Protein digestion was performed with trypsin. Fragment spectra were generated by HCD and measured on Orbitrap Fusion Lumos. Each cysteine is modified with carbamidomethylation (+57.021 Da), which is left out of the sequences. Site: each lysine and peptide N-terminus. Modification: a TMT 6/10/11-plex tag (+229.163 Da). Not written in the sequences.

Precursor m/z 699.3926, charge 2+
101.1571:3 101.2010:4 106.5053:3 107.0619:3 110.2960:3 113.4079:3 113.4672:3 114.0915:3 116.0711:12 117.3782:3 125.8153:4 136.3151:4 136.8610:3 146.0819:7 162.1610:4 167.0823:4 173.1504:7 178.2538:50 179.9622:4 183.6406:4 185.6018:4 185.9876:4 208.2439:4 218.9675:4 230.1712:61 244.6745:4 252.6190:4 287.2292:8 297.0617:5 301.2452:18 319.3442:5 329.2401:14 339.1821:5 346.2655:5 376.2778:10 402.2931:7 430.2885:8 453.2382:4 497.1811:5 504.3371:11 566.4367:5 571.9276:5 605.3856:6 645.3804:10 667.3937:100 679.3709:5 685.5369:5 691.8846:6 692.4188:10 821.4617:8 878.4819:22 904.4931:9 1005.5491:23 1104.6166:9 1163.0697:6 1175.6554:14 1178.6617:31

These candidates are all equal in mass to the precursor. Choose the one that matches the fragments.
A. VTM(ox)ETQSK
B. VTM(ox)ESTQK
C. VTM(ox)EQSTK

Result: B, VTM(ox)ESTQK. Matched fragment ions of the b and y series: 5 for A, 7 for B and 5 for C.

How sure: confident, 99%
Fragment ions:
mz,ion
376.2778,y1
504.3371,y2
605.3856,y3
692.4188,y4
821.4617,y5
329.2401,b1
430.2885,b2
904.4931,y6-CH4SO
1005.5491,y7-CH4SO
301.2452,a1
402.2931,a2
667.3937,parent-CH4SO++
230.1712,cleaved tag